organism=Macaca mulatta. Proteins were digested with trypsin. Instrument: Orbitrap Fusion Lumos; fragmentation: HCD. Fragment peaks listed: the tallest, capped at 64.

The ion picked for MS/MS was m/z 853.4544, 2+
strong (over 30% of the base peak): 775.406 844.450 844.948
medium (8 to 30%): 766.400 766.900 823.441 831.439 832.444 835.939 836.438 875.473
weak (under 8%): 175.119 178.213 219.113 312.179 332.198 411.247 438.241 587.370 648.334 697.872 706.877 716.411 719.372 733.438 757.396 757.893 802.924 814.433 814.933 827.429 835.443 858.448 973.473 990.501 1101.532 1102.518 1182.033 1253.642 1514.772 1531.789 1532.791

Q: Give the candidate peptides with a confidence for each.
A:
1. FALVREDGGGHRVHR (very high)

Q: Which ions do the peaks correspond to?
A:
y(1): 175.12
y(2): 312.18
y(3): 411.25
y(8): 875.47
y(8)^2: 438.24
y(9): 990.50
b(2): 219.11
b(3): 332.20
b(5): 587.37
b(6): 716.41
b(7): 831.44
b(12)^2: 648.33
b(13)^2: 697.87
b(14): 1531.79
b(14)^2: 766.40
y(8)-17: 858.45
y(9)-17: 973.47
y(10)-18: 1101.53
y(10)-17: 1102.52
b(14)-17: 1514.77
b(14)-18^2: 757.40
b(14)-17^2: 757.89
parent-18^2: 844.45
parent-17^2: 844.95
b(14)^2+i: 766.90
b(14)+i: 1532.79

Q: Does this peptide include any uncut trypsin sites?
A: 2 skipped, after R5 and R12.